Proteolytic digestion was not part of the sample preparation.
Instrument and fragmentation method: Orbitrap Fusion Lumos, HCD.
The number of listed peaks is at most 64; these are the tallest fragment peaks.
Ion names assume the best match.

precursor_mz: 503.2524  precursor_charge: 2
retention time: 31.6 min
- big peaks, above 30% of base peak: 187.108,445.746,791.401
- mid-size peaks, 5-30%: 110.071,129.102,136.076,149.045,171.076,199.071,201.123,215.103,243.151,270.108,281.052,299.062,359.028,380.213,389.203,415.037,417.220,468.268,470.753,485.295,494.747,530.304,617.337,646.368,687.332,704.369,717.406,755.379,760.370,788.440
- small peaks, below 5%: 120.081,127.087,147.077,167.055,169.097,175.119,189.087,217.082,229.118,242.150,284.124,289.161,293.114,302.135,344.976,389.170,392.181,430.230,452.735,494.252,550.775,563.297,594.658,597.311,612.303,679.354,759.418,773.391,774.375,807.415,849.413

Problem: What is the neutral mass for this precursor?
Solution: The neutral mass is 1004.490 Da, from (m/z − 1.00728) × 2.

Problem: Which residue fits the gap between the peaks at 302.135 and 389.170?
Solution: The gap equals 87.035 and corresponds to serine (S), which has a residue mass of 87.032.

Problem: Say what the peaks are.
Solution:
175.119  y1
187.108  a2
201.123  internal SL
215.103  b2
242.150  internal LQ
284.124  b3-H2O
289.161  y2
302.135  b3
389.170  b4
417.220  y3
530.304  y4
617.337  y5
704.369  y6
773.391  y7-H2O
774.375  y7-NH3
791.401  y7

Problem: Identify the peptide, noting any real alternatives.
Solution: DVSSSLQNR
Confidence: firm, 99%

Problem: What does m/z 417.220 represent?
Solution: The ion at m/z 417.220 is y3, corresponding to the last 3 residues (QNR), charge 1+.

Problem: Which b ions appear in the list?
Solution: b2, b3 and b4.

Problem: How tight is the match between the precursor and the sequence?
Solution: The computed m/z is 503.2516; the error is therefore +1.6 ppm.

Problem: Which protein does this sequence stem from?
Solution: Zinc finger protein 200 (ZNF200, P98182), residues 75 to 83.